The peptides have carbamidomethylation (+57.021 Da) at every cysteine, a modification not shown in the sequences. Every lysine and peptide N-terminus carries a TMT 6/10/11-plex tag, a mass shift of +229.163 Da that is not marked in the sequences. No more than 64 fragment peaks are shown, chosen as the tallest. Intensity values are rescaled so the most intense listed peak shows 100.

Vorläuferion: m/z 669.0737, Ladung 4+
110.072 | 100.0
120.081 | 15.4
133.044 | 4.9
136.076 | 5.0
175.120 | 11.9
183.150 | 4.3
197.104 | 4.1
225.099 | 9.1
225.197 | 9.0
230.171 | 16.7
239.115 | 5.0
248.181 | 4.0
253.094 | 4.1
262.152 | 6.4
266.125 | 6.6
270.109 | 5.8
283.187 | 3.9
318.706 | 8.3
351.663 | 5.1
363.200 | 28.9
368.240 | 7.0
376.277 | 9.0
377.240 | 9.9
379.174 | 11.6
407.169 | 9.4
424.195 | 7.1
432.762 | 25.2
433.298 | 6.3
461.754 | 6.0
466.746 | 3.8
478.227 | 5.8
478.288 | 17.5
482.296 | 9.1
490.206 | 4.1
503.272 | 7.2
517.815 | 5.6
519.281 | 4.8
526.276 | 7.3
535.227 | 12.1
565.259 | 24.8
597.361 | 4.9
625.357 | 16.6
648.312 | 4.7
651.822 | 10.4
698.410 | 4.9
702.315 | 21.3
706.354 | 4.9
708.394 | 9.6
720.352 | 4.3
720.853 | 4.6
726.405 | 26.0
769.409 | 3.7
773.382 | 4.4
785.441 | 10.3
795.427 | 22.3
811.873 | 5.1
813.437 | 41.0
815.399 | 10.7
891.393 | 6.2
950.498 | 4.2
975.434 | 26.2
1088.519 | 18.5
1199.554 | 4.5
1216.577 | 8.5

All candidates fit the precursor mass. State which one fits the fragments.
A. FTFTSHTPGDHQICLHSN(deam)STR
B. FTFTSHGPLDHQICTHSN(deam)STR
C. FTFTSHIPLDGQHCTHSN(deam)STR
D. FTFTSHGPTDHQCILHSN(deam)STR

A fits best. Matched b and y ion counts: 19 for A, 13 for B, 13 for C and 17 for D.

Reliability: firm
Assigned peaks: {"175.12": "y(1)", "363.20": "y(3)", "478.23": "y(4)", "565.26": "y(5)", "702.32": "y(6)", "351.66": "y(6)^2+", "815.40": "y(7)", "975.43": "y(8)", "1088.52": "y(9)", "1216.58": "y(10)", "811.87": "y(14)^2+", "377.24": "b(1)", "478.29": "b(2)", "625.36": "b(3)", "726.41": "b(4)", "813.44": "b(5)", "950.50": "b(6)", "526.28": "b(7)^2+", "1199.55": "b(19)^2+", "708.39": "b(4)-H2O", "795.43": "b(5)-H2O", "466.75": "b(6)-H2O^2+", "651.82": "b(10)-H2O^2+", "720.35": "b(11)-H2O^2+", "597.36": "a(3)", "698.41": "a(4)", "785.44": "a(5)", "197.10": "int SH-CO", "225.10": "int SH", "239.12": "int HT", "253.09": "int DH", "266.13": "int HQ", "270.11": "int PGD", "407.17": "int PGDH", "535.23": "int PGDHQ", "648.31": "int PGDHQI", "110.07": "H immonium", "120.08": "F immonium", "133.04": "C(cam) immonium", "230.17": "whole tag", "720.85": "b(11)-H2O^2+ isotope"}